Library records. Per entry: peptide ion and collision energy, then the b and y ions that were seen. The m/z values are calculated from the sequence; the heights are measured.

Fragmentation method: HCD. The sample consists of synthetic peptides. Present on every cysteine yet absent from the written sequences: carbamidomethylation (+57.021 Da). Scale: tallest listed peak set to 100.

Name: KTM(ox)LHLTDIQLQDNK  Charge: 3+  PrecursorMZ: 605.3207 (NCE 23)
147.113  4 (y1)
261.156  18 (y2)
314.168  8 (b5 2+)
370.710  13 (b6 2+)
373.196  2 (y6 2+)
376.183  6 (y3)
421.234  16 (b7 2+)
429.738  3 (y7 2+)
478.747  32 (b8 2+)
504.241  12 (y4)
535.289  20 (b9 2+)
537.775  1 (y9 2+)
594.317  12 (y10 2+)
599.318  100 (b10 2+)
617.325  24 (y5)
627.328  17 (b5)
655.860  13 (b11 2+)
719.388  1 (y12 2+)
719.890  9 (b12 2+)
740.412  3 (b6)
745.384  23 (y6)
777.403  24 (b13 2+)
792.906  4 (y13 2+)
834.425  5 (b14 2+)
841.460  2 (b7)
843.430  20 (y14 2+)
858.468  8 (y7)
956.487  5 (b8)
973.495  14 (y8)
1069.571  3 (b9)
1074.543  14 (y9)
1187.627  1 (y10)

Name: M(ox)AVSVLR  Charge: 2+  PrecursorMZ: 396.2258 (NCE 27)
175.119  16 (y1)
219.080  26 (b2)
237.655  1 (y4 2+)
287.190  2 (y5 2+)
288.203  15 (y2)
318.148  22 (b3)
387.271  11 (y3)
405.180  1 (b4)
474.303  100 (y4)
573.372  72 (y5)
644.409  27 (y6)

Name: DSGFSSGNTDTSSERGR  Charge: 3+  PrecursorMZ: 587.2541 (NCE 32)
175.119  1 (y1)
194.624  1 (y3 2+)
203.066  6 (b2)
232.140  1 (y2)
260.088  6 (b3)
388.242  2 (y3)
396.702  12 (y7 2+)
407.156  2 (b4)
454.215  1 (y8 2+)
494.188  2 (b5)
504.739  3 (y9 2+)
561.760  4 (y10 2+)
590.271  29 (y11 2+)
633.787  51 (y12 2+)
677.303  100 (y13 2+)
750.837  17 (y14 2+)
779.348  26 (y15 2+)
792.396  3 (y7)
822.864  1 (y16 2+)

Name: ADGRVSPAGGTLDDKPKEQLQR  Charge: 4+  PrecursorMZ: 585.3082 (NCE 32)
175.119  7 (y1)
187.071  8 (b2)
244.093  1 (b3)
293.651  12 (b6 2+)
303.178  4 (y2)
342.177  32 (b7 2+)
377.696  13 (b8 2+)
401.233  3 (y6 2+)
406.206  10 (b9 2+)
416.262  3 (y3)
419.558  2 (y10 3+)
434.717  8 (b10 2+)
449.759  14 (y7 2+)
457.253  14 (y11 3+)
485.241  5 (b11 2+)
490.935  6 (y12 3+)
499.262  5 (b5)
509.942  8 (y13 3+)
513.806  24 (y8 2+)
528.950  11 (y14 3+)
544.320  6 (y4)
571.320  27 (y9 2+)
584.979  20 (y16 3+)
586.294  63 (b6)
628.833  62 (y10 2+)
673.363  9 (y5)
683.347  7 (b7)
685.375  49 (y11 2+)
718.054  17 (y20 3+)
735.899  24 (y12 2+)
754.384  24 (b8)
756.396  24 (y21 3+)
764.410  21 (y13 2+)
792.921  100 (y14 2+)
801.458  3 (y6)
811.406  13 (b9)
828.439  31 (y15 2+)
868.427  15 (b10)
876.966  8 (y16 2+)
898.510  44 (y7)
969.475  10 (b11)
1026.605  4 (y8)
1256.659  5 (y10)

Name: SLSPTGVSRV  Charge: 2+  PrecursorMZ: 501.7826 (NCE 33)
118.086  1 (y1)
201.123  80 (b2)
259.158  1 (y5 2+)
274.187  2 (y2)
288.155  20 (b3)
309.682  4 (y6 2+)
358.208  100 (y7 2+)
361.219  21 (y3)
385.208  1 (b4)
401.725  18 (y8 2+)
443.243  1 (b9 2+)
458.267  1 (y9 2+)
460.288  12 (y4)
486.256  1 (b5)
517.309  73 (y5)
543.277  1 (b6)
618.357  72 (y6)
715.410  95 (y7)
802.442  67 (y8)

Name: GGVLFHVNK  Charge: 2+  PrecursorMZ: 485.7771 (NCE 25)
115.050  4 (b2)
147.113  31 (y1)
214.119  75 (b3)
261.156  27 (y2)
322.679  8 (y5 2+)
327.203  20 (b4)
360.224  15 (y3)
379.221  59 (y6 2+)
428.756  30 (y7 2+)
457.266  14 (y8 2+)
474.271  9 (b5)
497.283  47 (y4)
611.330  15 (b6)
644.352  100 (y5)
710.398  12 (b7)
757.436  69 (y6)
824.441  16 (b8)